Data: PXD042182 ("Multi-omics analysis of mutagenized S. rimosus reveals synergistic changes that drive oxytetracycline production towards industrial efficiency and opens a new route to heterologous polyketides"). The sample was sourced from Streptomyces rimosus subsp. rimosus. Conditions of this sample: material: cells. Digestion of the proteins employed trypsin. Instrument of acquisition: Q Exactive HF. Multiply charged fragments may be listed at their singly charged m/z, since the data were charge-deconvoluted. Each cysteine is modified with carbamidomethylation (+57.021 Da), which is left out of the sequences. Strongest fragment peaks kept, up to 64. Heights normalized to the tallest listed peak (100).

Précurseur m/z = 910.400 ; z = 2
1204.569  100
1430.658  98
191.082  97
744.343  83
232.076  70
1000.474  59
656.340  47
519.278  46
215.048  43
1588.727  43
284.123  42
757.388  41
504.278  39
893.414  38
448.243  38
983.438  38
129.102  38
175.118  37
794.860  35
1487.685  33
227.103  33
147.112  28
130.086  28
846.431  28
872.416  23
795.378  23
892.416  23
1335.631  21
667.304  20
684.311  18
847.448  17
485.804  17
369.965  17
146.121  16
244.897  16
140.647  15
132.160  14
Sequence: ACTGPEGFQDTHATAEK (99%)
PTMs: only the fixed ones | Formula: C75H114N22O29S | Intensity explained: 66% | Bond coverage: 12 of 16 | Cleavage: one end was not made by the enzyme | Order taken from the database: A1-C2, G7-F8, T14-E16
Peak annotations:
m/z 147.11: y1
m/z 448.24: y4
m/z 519.28: y5
m/z 656.34: y6
m/z 757.39: y7
m/z 872.42: y8
m/z 1000.47: y9
m/z 1204.57: y11
m/z 667.30: y12(2+)
m/z 1430.66: y13
m/z 1487.69: y14
m/z 744.34: y14(2+)
m/z 1588.73: y15
m/z 794.86: y15(2+)
m/z 232.08: b2
m/z 129.10: y1-18
m/z 130.09: y1-17
m/z 983.44: y9-17
m/z 227.10: PE internal
m/z 284.12: GPE internal